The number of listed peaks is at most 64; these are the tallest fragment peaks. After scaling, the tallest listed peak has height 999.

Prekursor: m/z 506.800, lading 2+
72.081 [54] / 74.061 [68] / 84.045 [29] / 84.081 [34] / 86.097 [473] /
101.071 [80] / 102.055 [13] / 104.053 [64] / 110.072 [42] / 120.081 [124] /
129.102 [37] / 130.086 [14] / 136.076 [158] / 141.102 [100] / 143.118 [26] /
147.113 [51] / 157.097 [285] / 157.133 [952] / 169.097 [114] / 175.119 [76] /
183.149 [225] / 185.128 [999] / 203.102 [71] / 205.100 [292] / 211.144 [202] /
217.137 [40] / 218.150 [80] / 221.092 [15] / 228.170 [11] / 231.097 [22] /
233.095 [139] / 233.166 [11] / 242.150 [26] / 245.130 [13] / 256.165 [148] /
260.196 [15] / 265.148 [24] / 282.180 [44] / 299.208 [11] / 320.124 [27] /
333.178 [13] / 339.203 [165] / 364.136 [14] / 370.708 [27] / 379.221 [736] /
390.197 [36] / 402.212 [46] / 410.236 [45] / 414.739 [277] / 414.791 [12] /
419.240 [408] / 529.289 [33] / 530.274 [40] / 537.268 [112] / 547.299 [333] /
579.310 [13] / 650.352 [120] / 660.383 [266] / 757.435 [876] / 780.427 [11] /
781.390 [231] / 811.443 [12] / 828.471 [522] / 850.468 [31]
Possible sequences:
- AIAPLQPFR, almost certain, 99%
Bond coverage: 6 of 8; Residues the ladder does not order: A1-I2, P7-F8
Assigned peaks:
y1 175.119
y3 419.240
y4 547.299
y5 660.383
y6 757.435
y6++ 379.221
y7 828.471
y7++ 414.739
b2 185.128
b3 256.165
y3-NH3 402.212
y4-H2O 529.289
y4-NH3 530.274
y6-NH3++ 370.708
y7-NH3 811.443
a2 157.133
a3 228.170
internal AP-CO 141.102
internal AP 169.097
internal PL-CO 183.149
internal PL 211.144
internal LQ 242.150
internal PF 245.130
internal IAP 282.180
internal PLQ 339.203
Q-NH3 immonium 84.045
L/I immonium 86.097
Q immonium 101.071
F immonium 120.081

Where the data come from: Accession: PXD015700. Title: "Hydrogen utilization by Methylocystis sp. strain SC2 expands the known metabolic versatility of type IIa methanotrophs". The sample analysed here came from Methylocystis hydrogenophila. Sample conditions: strain: SC2; material: cells. Cleaved with trypsin. Recorded on Q Exactive.